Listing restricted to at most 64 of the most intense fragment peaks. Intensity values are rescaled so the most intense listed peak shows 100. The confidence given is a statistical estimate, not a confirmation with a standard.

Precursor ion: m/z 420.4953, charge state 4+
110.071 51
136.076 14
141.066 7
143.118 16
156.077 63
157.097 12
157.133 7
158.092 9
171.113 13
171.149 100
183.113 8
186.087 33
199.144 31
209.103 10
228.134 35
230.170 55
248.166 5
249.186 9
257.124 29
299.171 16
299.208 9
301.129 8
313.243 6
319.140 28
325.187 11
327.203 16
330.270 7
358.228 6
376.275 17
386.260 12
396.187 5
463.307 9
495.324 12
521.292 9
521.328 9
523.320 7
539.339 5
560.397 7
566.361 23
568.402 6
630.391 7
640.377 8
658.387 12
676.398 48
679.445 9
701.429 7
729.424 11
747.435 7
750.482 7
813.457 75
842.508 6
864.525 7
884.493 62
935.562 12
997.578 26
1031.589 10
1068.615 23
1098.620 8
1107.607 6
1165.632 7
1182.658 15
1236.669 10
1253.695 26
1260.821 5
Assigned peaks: 156.077: y1 | 319.140: y2 | 676.398: y3 | 813.457: y4 | 884.493: y5 | 997.578: y6 | 1068.615: y7 | 1182.658: y8 | 1253.695: y9 | 199.144: b2 | 327.203: b4 | 301.129: y2-H2O | 658.387: y3-H2O | 1165.632: y8-NH3 | 1236.669: y9-NH3 | 171.149: a2 | 299.208: a4 | 143.118: internal VA-CO | 157.097: internal GV | 158.092: internal AN-CO | 171.113: internal VA | 186.087: internal AN | 209.103: internal AH | 228.134: internal VAG | 257.124: internal ANA | 299.171: internal NAL | 495.324: internal HK[TMT6plex] | 521.328: internal K[TMT6plex]Y | 566.361: internal AHK[TMT6plex] | 679.445: internal LAHK[TMT6plex] | 729.424: internal AHK[TMT6plex]Y | 110.071: immonium H | 136.076: immonium Y | 230.170: intact tag
Leading candidate: VVAGVANALAHK[TMT6plex]YH, 99%
Mods: a TMT 6/10/11-plex tag on K12
Mass error: +0.2 ppm
Explained intensity: 80%
Neutral mass: 1677.952 Da

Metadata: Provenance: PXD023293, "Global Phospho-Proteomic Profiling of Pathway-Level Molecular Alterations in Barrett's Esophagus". Sample source (organism): Homo sapiens. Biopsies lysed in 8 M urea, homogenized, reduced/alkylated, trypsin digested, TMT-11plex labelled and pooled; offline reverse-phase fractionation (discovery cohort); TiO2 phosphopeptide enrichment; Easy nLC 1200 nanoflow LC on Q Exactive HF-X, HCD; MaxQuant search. Sample conditions: material: esophageal biopsy; multiplexed: Barrett's esophagus, paired adjacent normal and non-Barrett's control biopsies. Proteins were digested with trypsin. What were the spectra measured on? Q Exactive HF-X. The peak lists were processed by MaxQuant, which moves fragments of known charge to their 1+ m/z.